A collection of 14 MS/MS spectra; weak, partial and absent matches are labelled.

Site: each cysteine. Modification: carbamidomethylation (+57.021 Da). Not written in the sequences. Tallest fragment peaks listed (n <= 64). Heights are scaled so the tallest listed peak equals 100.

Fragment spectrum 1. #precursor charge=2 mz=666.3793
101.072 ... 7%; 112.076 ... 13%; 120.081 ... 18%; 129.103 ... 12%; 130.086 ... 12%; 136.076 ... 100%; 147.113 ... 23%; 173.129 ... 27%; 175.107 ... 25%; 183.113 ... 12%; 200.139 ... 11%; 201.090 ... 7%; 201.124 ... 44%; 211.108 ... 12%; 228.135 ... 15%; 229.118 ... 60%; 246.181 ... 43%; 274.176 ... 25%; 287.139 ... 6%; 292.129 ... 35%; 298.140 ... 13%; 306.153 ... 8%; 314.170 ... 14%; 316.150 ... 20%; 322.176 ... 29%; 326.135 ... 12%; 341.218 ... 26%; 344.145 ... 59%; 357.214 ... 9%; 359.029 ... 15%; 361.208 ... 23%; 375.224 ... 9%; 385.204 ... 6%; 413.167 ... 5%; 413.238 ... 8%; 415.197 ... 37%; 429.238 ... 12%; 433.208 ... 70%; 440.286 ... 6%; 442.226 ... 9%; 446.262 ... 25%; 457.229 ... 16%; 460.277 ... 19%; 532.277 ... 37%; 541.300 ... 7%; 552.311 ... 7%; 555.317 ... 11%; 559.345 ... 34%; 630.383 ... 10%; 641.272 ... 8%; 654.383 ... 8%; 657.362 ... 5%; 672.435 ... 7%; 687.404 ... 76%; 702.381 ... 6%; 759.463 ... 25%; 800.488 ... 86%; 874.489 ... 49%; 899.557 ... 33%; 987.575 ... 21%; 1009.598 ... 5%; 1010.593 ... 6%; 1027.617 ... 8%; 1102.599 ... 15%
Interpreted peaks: 136.08 = Y immonium; 800.49 = y8+; 687.40 = y7+; 433.21 = b3+; 246.18 = y2+; 532.28 = b4+; 415.20 = b3-H2O+; 292.13 = internal-YQ; 559.35 = y5+; 899.56 = y9+; 341.22 = internal-QVI; 361.21 = y3+; 147.11 = y1+; 460.28 = y4+; 228.14 = internal-QV; 314.17 = internal-VVD; 130.09 = y1-NH3+; 129.10 = y1-H2O+; 200.14 = internal-QV-CO; 630.38 = y6+; 1027.62 = y10+; 413.24 = internal-VVDV; 101.07 = Q immonium; 287.14 = b2-H2O+; 702.38 = b6+; 1010.59 = y10-NH3+; 1009.60 = y10-H2O+
Best hit: [Formyl]-IYQVIGAVVDVK
Match probability: 85%
Not ruled out: something unlisted - 15%
Theoretical neutral mass: 1330.7497 Da; Bond coverage: 10 of 11; Protein's organism: Sordaria macrospora

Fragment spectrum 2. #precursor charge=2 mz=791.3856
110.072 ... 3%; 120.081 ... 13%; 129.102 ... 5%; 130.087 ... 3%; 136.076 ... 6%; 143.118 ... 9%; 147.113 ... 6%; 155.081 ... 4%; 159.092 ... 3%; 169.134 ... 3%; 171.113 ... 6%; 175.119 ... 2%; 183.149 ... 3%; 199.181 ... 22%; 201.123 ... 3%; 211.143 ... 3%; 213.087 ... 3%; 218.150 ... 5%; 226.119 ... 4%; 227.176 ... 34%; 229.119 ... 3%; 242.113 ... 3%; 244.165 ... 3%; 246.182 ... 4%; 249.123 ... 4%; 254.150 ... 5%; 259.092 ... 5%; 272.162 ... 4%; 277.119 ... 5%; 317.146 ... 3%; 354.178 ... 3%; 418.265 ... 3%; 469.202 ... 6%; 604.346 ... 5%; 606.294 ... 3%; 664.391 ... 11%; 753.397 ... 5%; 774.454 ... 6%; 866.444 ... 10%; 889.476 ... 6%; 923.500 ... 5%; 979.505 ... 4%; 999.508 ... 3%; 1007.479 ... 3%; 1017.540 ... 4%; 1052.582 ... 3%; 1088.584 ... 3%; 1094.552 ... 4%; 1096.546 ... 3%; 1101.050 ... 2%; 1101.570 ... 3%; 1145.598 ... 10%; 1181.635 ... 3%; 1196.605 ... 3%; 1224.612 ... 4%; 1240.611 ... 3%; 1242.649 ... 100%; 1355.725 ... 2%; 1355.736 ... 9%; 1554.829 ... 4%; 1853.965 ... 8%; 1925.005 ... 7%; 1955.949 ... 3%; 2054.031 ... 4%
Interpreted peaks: 120.08 = F immonium; 866.44 = y7+; 147.11 = y1+; 129.10 = y1-H2O+; 259.09 = b2+; 218.15 = y2+; 1094.55 = y9+; 130.09 = y1-NH3+; 201.12 = y2-NH3+; 606.29 = y5+
Best hit: EEVEDIFLDLCAK selected as M+1
Match probability: 85%
Not ruled out: something unlisted - 15%
Theoretical neutral mass: 1579.7440 Da; Bond coverage: 6 of 12; Protein's organism: Sordaria macrospora

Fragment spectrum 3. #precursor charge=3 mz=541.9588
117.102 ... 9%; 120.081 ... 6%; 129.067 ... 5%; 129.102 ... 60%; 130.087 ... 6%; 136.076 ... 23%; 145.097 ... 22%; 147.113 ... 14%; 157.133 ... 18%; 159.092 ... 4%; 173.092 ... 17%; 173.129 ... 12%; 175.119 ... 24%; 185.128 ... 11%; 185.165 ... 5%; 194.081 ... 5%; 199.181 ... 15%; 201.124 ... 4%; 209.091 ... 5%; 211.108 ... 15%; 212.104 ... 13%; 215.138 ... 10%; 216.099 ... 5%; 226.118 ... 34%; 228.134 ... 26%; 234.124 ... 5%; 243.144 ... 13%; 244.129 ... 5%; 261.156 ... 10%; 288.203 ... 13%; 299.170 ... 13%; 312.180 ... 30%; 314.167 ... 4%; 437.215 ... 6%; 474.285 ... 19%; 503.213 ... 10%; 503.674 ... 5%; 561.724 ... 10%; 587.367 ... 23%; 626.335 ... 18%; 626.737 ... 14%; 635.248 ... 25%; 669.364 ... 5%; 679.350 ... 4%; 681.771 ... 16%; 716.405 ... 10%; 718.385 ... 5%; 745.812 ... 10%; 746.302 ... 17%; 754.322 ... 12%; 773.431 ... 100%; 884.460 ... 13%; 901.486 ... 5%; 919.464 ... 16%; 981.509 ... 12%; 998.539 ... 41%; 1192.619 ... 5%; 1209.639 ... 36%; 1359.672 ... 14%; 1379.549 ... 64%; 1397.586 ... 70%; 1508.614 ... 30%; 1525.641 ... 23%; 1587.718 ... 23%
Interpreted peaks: 773.43 = y6+; 998.54 = y8+; 1209.64 = y10+; 175.12 = y1+; 587.37 = y4+; 145.10 = a2+; 474.29 = y3+; 626.34 = b6+; 173.09 = b2+; 288.20 = y2+; 884.46 = y7-NH3+; 981.51 = y8-NH3+; 716.41 = y5+; 437.22 = internal-PNPQ; 901.49 = y7+; 1192.62 = y10-NH3+; 669.36 = y11++; 159.09 = W immonium
Best hit: ATNKPNPQGEIWLR
Match probability: 99%
Theoretical neutral mass: 1622.8529 Da; Bond coverage: 11 of 13; Protein's organism: Sordaria macrospora

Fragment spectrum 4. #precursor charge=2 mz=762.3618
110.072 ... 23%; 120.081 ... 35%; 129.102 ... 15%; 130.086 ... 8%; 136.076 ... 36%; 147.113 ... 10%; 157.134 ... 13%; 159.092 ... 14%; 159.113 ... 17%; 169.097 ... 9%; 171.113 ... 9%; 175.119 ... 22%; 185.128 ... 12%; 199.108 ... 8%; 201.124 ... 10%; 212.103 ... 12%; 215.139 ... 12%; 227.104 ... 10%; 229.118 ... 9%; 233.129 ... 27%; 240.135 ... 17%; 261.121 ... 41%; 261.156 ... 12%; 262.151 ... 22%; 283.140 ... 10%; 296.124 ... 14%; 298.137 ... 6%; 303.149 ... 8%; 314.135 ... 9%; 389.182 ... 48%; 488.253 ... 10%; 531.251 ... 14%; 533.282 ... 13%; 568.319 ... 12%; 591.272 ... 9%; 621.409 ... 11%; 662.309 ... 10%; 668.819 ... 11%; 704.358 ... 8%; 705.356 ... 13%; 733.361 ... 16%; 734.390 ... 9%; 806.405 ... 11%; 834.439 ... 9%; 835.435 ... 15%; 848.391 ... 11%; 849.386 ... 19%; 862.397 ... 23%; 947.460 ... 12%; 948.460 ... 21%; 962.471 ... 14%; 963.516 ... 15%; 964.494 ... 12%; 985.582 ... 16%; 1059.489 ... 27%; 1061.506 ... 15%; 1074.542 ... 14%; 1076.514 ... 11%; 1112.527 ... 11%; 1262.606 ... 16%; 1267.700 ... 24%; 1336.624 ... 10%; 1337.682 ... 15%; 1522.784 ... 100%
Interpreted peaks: 120.08 = F immonium; 862.40 = y8+; 262.15 = y2+; 175.12 = y1+; 733.36 = y7+; 1262.61 = b12+; 1074.54 = y10+; 662.31 = y6+
Best hit: FNSTIVEAVEGDSR
Match probability: 65%
Not ruled out: something unlisted - 35%

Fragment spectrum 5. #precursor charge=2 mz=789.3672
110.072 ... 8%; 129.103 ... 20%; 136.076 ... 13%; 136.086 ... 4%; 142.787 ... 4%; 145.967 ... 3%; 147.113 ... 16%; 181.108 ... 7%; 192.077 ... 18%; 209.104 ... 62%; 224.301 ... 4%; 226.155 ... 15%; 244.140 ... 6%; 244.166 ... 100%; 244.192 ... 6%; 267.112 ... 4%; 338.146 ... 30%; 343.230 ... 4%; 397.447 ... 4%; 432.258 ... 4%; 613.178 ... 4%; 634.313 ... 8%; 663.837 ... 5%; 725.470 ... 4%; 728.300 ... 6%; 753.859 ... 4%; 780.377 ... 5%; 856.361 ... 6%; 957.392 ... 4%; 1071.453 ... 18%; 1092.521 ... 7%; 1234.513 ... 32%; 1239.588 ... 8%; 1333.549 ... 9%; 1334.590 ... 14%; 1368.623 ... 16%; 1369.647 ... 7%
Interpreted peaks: 244.17 = y2+; 209.10 = b2+; 1234.51 = b10+; 338.15 = b3+; 129.10 = y1-H2O+; 1071.45 = b9+; 147.11 = y1+; 1368.62 = y11+; 226.16 = y2-H2O+; 136.08 = Y immonium; 110.07 = H immonium; 1239.59 = y10+; 1092.52 = y9+; 181.11 = a2+; 856.36 = b7+; 728.30 = b6+; 957.39 = b8+; 343.23 = y3+
Best hit: AHEFNEQTNYVPK selected as M+1
Match probability: 90%
Theoretical neutral mass: 1575.7318 Da; Bond coverage: 10 of 12; Protein's organism: Sordaria macrospora

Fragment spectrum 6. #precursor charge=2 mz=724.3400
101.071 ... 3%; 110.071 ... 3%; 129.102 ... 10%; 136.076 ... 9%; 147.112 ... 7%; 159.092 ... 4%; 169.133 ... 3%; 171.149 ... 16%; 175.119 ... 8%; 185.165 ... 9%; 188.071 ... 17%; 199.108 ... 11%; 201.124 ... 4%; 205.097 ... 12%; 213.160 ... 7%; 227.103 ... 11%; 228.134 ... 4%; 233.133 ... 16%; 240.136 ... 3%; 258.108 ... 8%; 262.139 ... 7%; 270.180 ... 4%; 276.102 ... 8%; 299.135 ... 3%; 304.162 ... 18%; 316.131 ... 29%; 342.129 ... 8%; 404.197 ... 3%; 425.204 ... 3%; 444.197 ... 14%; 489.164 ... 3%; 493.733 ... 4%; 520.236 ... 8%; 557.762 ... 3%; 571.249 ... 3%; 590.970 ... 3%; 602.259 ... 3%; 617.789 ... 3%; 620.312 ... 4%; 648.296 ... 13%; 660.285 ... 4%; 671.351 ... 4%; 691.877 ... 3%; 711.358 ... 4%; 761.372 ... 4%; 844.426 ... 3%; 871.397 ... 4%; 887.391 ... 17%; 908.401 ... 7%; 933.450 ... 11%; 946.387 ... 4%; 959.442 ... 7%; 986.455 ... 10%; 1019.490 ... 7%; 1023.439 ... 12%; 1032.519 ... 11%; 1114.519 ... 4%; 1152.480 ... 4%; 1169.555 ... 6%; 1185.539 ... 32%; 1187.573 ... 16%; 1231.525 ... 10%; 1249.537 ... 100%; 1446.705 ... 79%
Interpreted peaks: 1249.54 = y10+; 1185.54 = y10-CH4SO+; 304.16 = y2+; 171.15 = a2+; 648.30 = y5+; 1023.44 = y8+; 1231.53 = y10-H2O+; 175.12 = y1+; 520.24 = y4+; 342.13 = internal-PED; 959.44 = y8-CH4SO+; 908.40 = y7+; 761.37 = y6+; 1152.48 = y9+; 489.16 = internal-PEDM[Oxidation]; 101.07 = Q immonium
Best hit: VVPEDM[Oxidation]LQTDT[Formyl]R
Match probability: 90%
Theoretical neutral mass: 1446.6661 Da; Bond coverage: 9 of 11; Protein's organism: Sordaria macrospora

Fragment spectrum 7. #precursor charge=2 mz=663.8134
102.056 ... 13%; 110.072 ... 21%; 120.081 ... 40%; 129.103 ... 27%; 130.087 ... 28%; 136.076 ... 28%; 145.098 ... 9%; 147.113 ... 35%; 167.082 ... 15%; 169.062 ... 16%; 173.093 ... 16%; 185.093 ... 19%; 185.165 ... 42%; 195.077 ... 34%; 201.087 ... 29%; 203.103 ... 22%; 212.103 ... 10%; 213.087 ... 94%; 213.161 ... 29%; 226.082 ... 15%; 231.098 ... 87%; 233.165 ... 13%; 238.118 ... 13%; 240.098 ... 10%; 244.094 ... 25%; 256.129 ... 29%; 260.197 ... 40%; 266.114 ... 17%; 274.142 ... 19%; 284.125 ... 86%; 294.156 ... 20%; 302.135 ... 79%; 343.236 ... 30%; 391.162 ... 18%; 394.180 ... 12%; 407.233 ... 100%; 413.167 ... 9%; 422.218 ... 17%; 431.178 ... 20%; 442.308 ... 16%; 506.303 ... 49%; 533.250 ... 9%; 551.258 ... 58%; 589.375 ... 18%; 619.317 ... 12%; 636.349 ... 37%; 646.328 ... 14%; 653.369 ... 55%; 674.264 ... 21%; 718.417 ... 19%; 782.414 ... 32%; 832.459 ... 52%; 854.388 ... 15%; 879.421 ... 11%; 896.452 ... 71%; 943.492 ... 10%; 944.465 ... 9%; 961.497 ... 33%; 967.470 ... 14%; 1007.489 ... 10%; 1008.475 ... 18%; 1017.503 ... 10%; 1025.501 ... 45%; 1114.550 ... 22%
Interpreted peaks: 407.23 = y3+; 213.09 = b2-H2O+; 231.10 = b2+; 284.13 = b3-H2O+; 302.14 = b3+; 896.45 = y7+; 653.37 = y5+; 832.46 = y7-CH4SO+; 506.30 = y4+; 1025.50 = y8+; 260.20 = y2+; 120.08 = F immonium; 636.35 = y5-NH3+; 147.11 = y1+; 961.50 = y8-CH4SO+; 782.41 = y6+; 343.24 = y3-CH4SO+; 201.09 = internal-AE; 130.09 = y1-NH3+; 129.10 = y1-H2O+; 244.09 = internal-EN; 203.10 = a2+; 674.26 = b6+; 431.18 = b4+; 274.14 = a3+; 718.42 = y6-CH4SO+; 1008.48 = y8-NH3+; 589.38 = y5-CH4SO+; 391.16 = internal-NEF; 173.09 = internal-TA; 226.08 = internal-EN-H2O; 102.06 = a1+; 394.18 = internal-FVM[Oxidation]; 879.42 = y7-NH3+; 1007.49 = y8-H2O+; 413.17 = b4-H2O+; 145.10 = internal-TA-CO
Best hit: [Formyl]-TTAENEFVM[Oxidation]LK
Match probability: 90%
Theoretical neutral mass: 1325.6173 Da; Bond coverage: 9 of 10; Protein's organism: Homo sapiens

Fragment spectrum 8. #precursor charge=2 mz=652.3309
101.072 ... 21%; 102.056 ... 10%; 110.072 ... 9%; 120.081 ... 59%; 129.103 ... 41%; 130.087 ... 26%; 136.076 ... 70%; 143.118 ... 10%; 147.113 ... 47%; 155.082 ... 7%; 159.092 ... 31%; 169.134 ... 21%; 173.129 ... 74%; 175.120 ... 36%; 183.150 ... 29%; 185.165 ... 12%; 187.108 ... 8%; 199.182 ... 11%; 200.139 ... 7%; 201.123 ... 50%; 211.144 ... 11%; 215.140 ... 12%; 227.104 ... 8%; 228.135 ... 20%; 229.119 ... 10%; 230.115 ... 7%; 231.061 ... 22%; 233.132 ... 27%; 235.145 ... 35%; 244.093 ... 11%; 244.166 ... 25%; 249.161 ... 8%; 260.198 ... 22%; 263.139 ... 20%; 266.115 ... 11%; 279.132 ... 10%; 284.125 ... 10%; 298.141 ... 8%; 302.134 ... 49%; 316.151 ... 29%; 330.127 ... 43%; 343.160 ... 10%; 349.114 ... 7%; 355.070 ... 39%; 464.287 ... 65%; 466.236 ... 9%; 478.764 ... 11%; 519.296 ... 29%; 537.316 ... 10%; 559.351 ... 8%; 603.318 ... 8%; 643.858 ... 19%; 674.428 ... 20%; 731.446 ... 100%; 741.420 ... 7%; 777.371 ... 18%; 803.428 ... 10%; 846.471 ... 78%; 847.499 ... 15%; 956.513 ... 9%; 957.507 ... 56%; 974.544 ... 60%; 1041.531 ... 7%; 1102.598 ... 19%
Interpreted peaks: 731.45 = y7+; 846.47 = y8+; 464.29 = y4+; 974.54 = y9+; 120.08 = F immonium; 957.51 = y9-NH3+; 302.13 = a3+; 147.11 = y1+; 330.13 = b3+; 129.10 = y1-H2O+; 183.15 = internal-PI-CO; 130.09 = y1-NH3+; 260.20 = y2+; 231.06 = b2+; 101.07 = Q immonium; 674.43 = y6+; 228.14 = internal-VQ; 244.09 = internal-QD; 478.76 = y9-H2O++; 211.14 = internal-PI; 343.16 = internal-DVQ; 956.51 = y9-H2O+; 200.14 = internal-VQ-CO; 155.08 = internal-GP
Best hit: [Formyl]-SDVQDGPIGFIK
Match probability: 75%
Not ruled out: S[Formyl]DVQDGPIGFIK - 10%
The doubt is over which residue is modified.
Protein's organism: Sordaria macrospora

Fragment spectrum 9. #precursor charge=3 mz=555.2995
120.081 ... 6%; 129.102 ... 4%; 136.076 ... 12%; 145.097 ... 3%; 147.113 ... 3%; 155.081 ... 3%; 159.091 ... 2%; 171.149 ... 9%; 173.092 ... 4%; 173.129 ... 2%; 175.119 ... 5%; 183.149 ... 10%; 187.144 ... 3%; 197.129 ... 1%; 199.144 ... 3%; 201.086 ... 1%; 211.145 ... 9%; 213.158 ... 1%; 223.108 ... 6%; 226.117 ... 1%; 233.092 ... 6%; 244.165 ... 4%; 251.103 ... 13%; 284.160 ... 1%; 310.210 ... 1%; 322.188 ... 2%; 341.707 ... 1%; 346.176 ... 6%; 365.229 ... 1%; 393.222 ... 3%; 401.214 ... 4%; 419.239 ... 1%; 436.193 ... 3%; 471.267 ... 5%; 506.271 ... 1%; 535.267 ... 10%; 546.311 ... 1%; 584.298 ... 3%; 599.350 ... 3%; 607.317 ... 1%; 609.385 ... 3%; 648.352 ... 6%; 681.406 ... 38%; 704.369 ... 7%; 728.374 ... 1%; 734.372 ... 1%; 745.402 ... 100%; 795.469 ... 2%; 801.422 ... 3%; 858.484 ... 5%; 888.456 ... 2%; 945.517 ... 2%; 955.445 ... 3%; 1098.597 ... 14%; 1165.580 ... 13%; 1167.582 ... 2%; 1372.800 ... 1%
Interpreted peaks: 1098.60 = y10+; 704.37 = y6+; 120.08 = F immonium; 175.12 = y1+; 471.27 = b10-H2O++; 173.09 = b2+; 401.21 = y7++; 145.10 = a2+; 801.42 = y7+; 155.08 = b2-H2O+; 888.46 = y8+; 322.19 = y2+; 419.24 = y3+; 506.27 = y4+; 226.12 = b3-H2O+; 607.32 = y5+
Best hit: ATAALHPLSPPTSPFR selected as M+1
Match probability: 90%
Theoretical neutral mass: 1661.8889 Da; Bond coverage: 10 of 15; Protein's organism: Sordaria macrospora

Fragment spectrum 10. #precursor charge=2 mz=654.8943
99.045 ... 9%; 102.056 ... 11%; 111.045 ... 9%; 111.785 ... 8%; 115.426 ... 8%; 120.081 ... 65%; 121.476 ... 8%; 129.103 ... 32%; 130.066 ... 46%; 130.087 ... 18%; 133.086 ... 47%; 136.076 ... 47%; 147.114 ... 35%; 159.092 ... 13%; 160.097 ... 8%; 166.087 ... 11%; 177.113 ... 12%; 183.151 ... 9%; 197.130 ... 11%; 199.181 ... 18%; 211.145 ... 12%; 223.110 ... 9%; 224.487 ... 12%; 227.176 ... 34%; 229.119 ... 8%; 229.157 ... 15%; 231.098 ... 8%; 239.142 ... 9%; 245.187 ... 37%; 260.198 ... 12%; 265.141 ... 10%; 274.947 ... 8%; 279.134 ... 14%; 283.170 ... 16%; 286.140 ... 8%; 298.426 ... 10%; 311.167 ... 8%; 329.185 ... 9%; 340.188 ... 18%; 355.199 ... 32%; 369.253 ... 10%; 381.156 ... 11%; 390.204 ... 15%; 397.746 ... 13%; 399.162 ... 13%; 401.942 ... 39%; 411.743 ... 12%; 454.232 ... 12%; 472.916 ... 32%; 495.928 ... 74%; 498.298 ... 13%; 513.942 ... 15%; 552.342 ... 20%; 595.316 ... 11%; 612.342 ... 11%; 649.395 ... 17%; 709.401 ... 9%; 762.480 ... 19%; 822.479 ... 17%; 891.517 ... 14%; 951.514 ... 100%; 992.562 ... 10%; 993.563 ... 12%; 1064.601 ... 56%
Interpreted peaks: none made
Best hit: no reliable match

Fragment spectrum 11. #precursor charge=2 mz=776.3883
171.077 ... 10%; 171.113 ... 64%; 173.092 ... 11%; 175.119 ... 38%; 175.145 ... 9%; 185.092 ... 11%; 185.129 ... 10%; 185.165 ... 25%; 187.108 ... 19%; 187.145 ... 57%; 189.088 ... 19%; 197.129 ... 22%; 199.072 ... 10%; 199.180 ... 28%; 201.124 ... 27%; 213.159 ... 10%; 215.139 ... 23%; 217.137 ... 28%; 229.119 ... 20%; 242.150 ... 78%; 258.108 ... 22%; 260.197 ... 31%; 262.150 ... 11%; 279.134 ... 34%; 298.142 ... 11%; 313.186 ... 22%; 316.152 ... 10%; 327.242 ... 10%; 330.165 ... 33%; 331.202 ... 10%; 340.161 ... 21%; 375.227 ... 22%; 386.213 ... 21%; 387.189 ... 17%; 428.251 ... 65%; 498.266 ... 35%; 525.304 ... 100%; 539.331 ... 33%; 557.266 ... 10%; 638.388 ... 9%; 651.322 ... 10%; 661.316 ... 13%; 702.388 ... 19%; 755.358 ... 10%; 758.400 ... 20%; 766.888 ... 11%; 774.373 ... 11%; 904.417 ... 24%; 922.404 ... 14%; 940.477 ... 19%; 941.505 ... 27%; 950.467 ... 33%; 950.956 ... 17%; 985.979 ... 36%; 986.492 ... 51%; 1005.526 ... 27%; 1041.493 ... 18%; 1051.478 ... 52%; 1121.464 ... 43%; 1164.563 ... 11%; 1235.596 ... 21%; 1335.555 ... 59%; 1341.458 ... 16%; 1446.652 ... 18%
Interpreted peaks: 1051.48 = y8+; 175.12 = y1+; 498.27 = y4+; 904.42 = y7+; 1235.60 = y10+; 189.09 = a2+; 387.19 = b4+; 1164.56 = y9+; 298.14 = b3-H2O+; 316.15 = b3+; 199.07 = b2-H2O+
Best hit: DTVALFENYPPER selected as M+1
Match probability: 90%
Theoretical neutral mass: 1549.7413 Da; Bond coverage: 6 of 12; Protein's organism: Sordaria macrospora

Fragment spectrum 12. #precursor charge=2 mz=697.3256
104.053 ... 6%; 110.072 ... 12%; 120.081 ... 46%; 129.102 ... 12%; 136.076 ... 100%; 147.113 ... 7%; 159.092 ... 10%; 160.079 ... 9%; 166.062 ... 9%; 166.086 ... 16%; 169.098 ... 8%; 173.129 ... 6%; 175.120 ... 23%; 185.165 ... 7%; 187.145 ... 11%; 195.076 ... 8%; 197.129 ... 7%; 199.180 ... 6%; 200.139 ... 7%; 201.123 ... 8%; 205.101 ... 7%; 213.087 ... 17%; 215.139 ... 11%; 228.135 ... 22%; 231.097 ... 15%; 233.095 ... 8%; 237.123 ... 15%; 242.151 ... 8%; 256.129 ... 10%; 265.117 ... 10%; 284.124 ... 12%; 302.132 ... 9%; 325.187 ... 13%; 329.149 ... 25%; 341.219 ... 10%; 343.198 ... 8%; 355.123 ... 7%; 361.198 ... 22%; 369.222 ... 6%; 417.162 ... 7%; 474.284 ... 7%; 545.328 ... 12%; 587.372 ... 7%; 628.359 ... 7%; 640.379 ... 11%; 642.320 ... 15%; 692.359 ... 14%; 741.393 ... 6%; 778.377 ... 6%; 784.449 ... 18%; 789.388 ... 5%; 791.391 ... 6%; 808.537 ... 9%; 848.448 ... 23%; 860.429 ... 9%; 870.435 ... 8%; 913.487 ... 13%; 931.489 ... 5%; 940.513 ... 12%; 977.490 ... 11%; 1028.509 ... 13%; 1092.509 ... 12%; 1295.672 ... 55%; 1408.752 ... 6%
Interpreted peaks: 175.12 = y1+; 848.45 = y7+; 361.20 = y2+; 784.45 = y7-CH4SO+; 213.09 = b2-H2O+; 231.10 = b2+; 692.36 = y5+; 913.49 = y8-CH4SO+; 1092.51 = y9+; 284.12 = b3-H2O+; 545.33 = y4+; 977.49 = y8+; 159.09 = W immonium; 302.13 = b3+; 628.36 = y5-CH4SO+; 417.16 = b4+; 474.28 = y3+; 104.05 = M immonium
Best hit: [Formyl]-TTADEGVM[Oxidation]ALWR
Match probability: 75%
Not ruled out: TT[Formyl]ADEGVM[Oxidation]ALWR - 5%; T[Formyl]TADEGVM[Oxidation]ALWR - 5%
The doubt is over which residue is modified.
Protein's organism: Sordaria macrospora

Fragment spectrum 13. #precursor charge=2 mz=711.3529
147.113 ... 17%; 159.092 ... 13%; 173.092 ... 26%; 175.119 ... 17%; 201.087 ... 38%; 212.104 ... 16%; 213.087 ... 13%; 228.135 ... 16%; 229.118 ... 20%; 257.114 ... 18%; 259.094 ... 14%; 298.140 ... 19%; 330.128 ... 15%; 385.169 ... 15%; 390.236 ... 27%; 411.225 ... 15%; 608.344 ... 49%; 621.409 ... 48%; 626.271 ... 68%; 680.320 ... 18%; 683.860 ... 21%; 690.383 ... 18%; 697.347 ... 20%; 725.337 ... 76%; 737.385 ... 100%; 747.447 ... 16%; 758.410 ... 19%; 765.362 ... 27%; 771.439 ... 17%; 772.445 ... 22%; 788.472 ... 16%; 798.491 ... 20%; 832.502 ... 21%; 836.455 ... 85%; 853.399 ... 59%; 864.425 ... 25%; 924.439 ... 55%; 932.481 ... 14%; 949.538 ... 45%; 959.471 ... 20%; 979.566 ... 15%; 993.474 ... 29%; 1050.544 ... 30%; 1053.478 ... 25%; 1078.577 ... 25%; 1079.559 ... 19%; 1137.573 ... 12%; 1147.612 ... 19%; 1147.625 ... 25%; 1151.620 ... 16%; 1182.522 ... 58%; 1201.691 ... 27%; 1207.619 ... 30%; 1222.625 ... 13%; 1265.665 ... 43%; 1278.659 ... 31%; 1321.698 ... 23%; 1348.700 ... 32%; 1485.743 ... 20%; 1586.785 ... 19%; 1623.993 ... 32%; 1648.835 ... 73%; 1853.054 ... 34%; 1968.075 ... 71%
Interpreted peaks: 993.47 = y9+; 765.36 = y7+; 864.43 = y8+; 229.12 = b2+; 298.14 = b3-H2O+; 147.11 = y1+; 411.23 = b4-H2O+
Best hit: [Formyl]-ISSLEVTTEGETK
Match probability: 25%
Not ruled out: IS[Formyl]SLEVTTEGETK - 15%; something unlisted - 60%
The doubt is over which residue is modified.

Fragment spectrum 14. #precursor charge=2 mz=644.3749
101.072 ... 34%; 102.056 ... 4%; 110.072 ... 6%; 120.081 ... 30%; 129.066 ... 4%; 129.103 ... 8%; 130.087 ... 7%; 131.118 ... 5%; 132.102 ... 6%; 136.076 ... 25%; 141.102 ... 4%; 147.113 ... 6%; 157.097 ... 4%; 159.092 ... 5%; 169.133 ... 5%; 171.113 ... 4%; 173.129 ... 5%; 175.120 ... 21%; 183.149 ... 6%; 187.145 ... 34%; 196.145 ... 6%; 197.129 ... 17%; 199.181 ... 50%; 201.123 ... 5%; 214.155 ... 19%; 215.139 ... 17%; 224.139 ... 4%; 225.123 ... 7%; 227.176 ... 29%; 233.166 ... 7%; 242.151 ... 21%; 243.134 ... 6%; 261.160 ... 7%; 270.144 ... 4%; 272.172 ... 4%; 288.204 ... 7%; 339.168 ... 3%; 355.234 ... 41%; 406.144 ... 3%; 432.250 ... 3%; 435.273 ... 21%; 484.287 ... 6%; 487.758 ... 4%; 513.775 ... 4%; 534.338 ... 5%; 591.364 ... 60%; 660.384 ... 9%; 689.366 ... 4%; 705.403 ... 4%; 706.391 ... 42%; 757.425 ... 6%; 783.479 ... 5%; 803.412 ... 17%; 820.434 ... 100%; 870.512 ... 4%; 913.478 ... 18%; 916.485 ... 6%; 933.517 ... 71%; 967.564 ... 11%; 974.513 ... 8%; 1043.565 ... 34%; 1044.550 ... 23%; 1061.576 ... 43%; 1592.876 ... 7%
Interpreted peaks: 820.43 = y7+; 933.52 = y8+; 591.36 = y5+; 199.18 = a2+; 1061.58 = y9+; 706.39 = y6+; 355.23 = b3+; 101.07 = Q immonium; 120.08 = F immonium; 227.18 = b2+; 1044.55 = y9-NH3+; 175.12 = y1+; 435.27 = y3+; 242.15 = internal-LQ; 214.16 = internal-LQ-CO; 803.41 = y7-NH3+; 129.10 = internal-GV-CO; 261.16 = internal-FI; 233.17 = internal-FI-CO; 288.20 = y2+; 916.49 = y8-NH3+; 534.34 = y4+; 689.37 = y6-NH3+; 157.10 = internal-GV
Best hit: LLQINN[Deamidated]GVFIR
Match probability: 99%
Theoretical neutral mass: 1286.7347 Da; Bond coverage: 9 of 10; Protein's organism: Sordaria macrospora

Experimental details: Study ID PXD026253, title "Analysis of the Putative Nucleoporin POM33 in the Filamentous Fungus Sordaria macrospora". The sample was taken from Sordaria macrospora. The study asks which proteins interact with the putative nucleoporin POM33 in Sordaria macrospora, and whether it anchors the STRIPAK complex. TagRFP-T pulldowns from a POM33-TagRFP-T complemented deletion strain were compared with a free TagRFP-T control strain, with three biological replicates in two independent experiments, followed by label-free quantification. Mycelium grown 3 d in liquid BMM; anti-TagRFP-T immunoprecipitation on Protein G Dynabeads; SDS-PAGE, lanes cut into 4 pieces, tryptic in-gel digestion, C18 StageTips; nanoLC C18 94 min gradient, Q Exactive HF, top10 HCD DDA; MaxQuant LFQ. Proteolytic enzyme: trypsin. Note that the instrument was Q Exactive HF. The peak lists were processed by MaxQuant, which moves fragments of known charge to their 1+ m/z.